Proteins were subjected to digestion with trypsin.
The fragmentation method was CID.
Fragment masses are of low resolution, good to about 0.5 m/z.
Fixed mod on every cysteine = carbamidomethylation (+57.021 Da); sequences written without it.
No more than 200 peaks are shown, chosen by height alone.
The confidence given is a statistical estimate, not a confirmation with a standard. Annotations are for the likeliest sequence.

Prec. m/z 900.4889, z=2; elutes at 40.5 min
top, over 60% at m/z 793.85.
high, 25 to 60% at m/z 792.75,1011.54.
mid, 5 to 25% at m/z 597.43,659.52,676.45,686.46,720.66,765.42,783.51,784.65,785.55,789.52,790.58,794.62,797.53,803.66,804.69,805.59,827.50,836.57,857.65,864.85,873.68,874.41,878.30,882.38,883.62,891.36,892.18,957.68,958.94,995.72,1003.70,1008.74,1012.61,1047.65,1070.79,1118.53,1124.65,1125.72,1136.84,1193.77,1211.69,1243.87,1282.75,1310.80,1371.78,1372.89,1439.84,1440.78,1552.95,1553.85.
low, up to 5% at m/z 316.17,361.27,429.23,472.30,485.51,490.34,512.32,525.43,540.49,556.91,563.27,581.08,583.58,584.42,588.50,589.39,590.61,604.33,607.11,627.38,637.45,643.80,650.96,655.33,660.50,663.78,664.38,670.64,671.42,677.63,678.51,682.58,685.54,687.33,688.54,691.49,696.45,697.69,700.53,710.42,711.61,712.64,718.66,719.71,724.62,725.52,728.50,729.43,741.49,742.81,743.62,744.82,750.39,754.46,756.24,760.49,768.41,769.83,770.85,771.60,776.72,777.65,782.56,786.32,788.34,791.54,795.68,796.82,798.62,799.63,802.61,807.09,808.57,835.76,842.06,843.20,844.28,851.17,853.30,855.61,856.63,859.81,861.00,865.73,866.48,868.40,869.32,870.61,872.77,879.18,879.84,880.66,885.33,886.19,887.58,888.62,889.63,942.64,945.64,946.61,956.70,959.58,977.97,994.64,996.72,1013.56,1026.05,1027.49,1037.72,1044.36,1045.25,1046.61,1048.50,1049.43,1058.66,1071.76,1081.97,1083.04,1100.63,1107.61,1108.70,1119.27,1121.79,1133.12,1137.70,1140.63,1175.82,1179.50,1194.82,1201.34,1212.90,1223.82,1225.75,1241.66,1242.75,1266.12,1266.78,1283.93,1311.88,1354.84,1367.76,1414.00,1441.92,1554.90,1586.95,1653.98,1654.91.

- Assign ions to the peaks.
  b9+ (1011.54) | y14++ (792.75) | y7+ (789.52) | b13+ (1439.84) | precursor-H2O++ (891.36) | b9+ M+1 (1012.61) | b10+ (1124.65) | b14+ (1552.95) | b11+ (1211.69) | b13+ M+1 (1440.78) | y7+ M+1 (790.58) | b15++ (827.50) | b12+ (1310.80) | b7+ (797.53) | b14+ M+1 (1553.85) | b13++ (720.66) | y6+ (676.45) | b10+ M+1 (1125.72) | y9+ (1003.70) | y12+ (1371.78) | y12+ M+1 (1372.89) | b15+ (1653.98) | y4+ (490.34) | b4+ (429.23) | b15+ M+1 (1654.91) | b12+ M+1 (1311.88) | y12-NH3+ (1354.84) | y3+ (361.27) | y5+ (589.39) | y6+ M+1 (677.63) | b3+ (316.17) | b7+ M+1 (798.62) | y8-NH3+ (887.58) | y4-H2O+ (472.30) | b10-NH3+ (1107.61) | y10-H2O+ (1100.63)

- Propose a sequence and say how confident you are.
  SEVLPRDVDLSVELTK [0.99]